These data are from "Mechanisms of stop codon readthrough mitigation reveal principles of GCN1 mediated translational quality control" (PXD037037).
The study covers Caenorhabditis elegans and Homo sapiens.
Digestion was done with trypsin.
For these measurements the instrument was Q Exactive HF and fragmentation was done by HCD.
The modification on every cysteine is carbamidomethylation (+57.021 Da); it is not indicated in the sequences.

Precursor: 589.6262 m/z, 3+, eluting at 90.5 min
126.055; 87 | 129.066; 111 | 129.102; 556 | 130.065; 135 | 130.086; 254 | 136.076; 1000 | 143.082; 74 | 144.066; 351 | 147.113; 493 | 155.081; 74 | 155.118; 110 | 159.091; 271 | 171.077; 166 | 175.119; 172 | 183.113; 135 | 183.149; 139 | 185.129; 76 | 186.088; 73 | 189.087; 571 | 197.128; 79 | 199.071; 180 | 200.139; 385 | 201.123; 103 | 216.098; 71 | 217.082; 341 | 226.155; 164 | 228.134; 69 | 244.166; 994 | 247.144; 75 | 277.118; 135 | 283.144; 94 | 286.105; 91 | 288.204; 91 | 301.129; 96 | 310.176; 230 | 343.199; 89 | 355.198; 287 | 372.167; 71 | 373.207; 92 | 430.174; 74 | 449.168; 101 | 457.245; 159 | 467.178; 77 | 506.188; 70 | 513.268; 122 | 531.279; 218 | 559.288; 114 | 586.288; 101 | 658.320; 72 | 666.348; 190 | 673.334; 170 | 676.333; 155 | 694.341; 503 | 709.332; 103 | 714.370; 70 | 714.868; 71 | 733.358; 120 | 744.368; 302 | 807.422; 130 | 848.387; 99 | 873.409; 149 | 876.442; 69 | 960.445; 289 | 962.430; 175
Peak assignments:
m/z 147.113: y1
m/z 244.166: y2
m/z 373.207: y3
m/z 559.288: y4
m/z 673.334: y5
m/z 744.368: y6
m/z 873.409: y7
m/z 960.445: y8
m/z 343.199: b3
m/z 531.279: b5
m/z 694.341: b6
m/z 807.422: b7
m/z 129.102: y1-H2O
m/z 130.086: y1-NH3
m/z 226.155: y2-H2O
m/z 355.198: y3-H2O
m/z 513.268: b5-H2O
m/z 676.333: b6-H2O
m/z 876.442: b8-H2O
m/z 666.348: a6
m/z 171.077: ST-H2O internal
m/z 183.113: LS-H2O internal
m/z 186.088: AN internal
m/z 189.087: ST internal
m/z 199.071: SE-H2O internal
m/z 201.123: LS internal
m/z 217.082: SE internal
m/z 301.129: NW internal
m/z 372.167: ANW internal
m/z 430.174: NWE internal
m/z 467.178: DSTY internal
m/z 136.076: Y immonium
m/z 159.091: W immonium
Putative peptide: KVDSTYLSEANWEPK
Certainty: confident, 99%
Monoisotopic mass: 1765.8523 Da
Bond coverage: 11 of 14
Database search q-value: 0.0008
Protein: PERMeable eggshell (perm-4, O44144)
Residues: 188-202
Specificity: one end was not made by the enzyme
Order not fixed by the main ion series: K1-D3, S4-T5